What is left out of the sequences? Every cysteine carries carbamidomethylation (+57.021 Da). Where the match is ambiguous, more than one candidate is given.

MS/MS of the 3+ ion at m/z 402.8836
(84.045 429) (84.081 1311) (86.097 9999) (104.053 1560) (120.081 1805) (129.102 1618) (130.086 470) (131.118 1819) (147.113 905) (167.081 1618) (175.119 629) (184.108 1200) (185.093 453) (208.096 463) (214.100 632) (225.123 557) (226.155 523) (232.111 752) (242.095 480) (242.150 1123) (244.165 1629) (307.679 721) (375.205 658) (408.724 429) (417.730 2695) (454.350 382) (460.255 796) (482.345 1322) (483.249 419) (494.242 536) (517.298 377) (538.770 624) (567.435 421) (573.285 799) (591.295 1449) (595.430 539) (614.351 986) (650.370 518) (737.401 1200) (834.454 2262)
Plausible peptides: {"LQMPSFKMPK": "almost certain, 99%"}
Theoretical neutral mass: 1205.6301 Da | Precursor error: -0.9 ppm | Source protein: Protein AHNAK2 (AHNAK2, Q8IVF2) | Precursor neutral mass: 1205.629 Da | Residues the ladder does not order: L1-Q2, F6-K7
Peaks accounted for: 84.045 immonium Q-NH3 | 84.081 immonium K-NH3 | 86.097 immonium L/I | 104.053 immonium M | 120.081 immonium F | 129.102 y1-H2O | 130.086 y1-NH3 | 147.113 y1 | 167.081 internal-PS-H2O | 185.093 internal-PS | 225.123 b2-NH3 | 226.155 y2-H2O | 242.150 b2 | 244.165 y2 | 375.205 y3 | 408.724 y7-H2O^2 | 417.730 y7^2 | 460.255 internal-PSFK | 483.249 y8^2 | 494.242 internal-SFKM | 538.770 y9-NH3^2 | 591.295 internal-PSFKM | 650.370 y5 | 737.401 y6 | 834.454 y7

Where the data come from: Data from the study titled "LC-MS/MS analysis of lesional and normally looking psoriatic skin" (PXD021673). This one is from Homo sapiens. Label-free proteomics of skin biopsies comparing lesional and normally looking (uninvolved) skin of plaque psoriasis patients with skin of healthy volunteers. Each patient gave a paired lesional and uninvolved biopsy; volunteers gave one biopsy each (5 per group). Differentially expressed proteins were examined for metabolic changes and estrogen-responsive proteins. The sample: material: healthy skin; clinical group: healthy volunteer. Digestion: trypsin. The measurements used Q Exactive as the mass spectrometer and HCD for fragmentation.